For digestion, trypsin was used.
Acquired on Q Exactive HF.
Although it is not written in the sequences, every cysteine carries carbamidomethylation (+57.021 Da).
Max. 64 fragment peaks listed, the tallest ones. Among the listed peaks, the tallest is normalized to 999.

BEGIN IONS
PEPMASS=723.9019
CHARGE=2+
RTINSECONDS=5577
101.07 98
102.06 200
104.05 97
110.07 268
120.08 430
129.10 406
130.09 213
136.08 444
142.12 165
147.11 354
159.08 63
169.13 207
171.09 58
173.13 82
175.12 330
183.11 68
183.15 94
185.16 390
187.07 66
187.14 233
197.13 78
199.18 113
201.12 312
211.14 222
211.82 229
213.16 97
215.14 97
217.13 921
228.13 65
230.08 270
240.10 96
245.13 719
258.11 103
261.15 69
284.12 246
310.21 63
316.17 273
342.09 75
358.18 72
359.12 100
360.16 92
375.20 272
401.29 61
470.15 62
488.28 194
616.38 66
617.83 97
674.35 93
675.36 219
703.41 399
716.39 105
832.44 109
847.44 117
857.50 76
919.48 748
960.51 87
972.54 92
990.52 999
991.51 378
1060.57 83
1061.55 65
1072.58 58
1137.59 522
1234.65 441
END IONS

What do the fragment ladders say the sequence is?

Precursor (2+) at m/z 723.9019: neutral mass 1445.789 Da.

y series, read from the C-terminus, beginning at water plus a proton (19.018):
y1 175.12: +156.10 = R
y3 401.29: +226.17 = perhaps L/I + L/I
y5 616.38: +215.09 = a mass that would fit N + T, or Q + S
y6 703.41: +87.03 = S
y7 832.44: +129.03 = E
y8 919.48: +87.04 = S
y9 990.52: +71.04 = A
y10 1137.59: +147.07 = F
y11 1234.65: +97.06 = P
From the end of the y ladder to the whole peptide (MH+): 212.15 = a mass that would fit L/I + V

With a proton (1.007) as the starting point, the b ladder from the N-terminus reads:
b2 213.16: +212.15 = a mass that would fit L/I + V
b3 310.21: +97.05 = P

So far the sequence reads <gap 212.15>PFASES<gap 215.09><gap 226.17>R, with masses in place of the unread parts.

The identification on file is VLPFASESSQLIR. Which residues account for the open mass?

Gap 212.15 -> VL (212.152)
Gap 215.09 -> SQ (215.091)
Gap 226.17 -> LI (226.168)
Whole peptide: calculated 1445.788 Da, measured 1445.789.

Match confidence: very strong
Fragment ions:
101.07,Q immonium
102.06,E immonium
120.08,F immonium
175.12,y1+
185.16,a2+
213.16,b2+
310.21,b3+
316.17,internal-PFA
401.29,y3+
616.38,y5+
617.83,y11++
703.41,y6+
832.44,y7+
919.48,y8+
990.52,y9+
991.51,y9+ 13C
1137.59,y10+
1234.65,y11+
Probable second peptide in the scan: DNEQLMDLLNNK, charge 2, m/z 723.85; its peaks: y1+ 147.11, b2+ 230.08, y2+ 261.15, b3+ 359.12, y3+ 375.20, y4+ 488.28, y6+ 716.39, y7+ 847.44, y8+ 960.51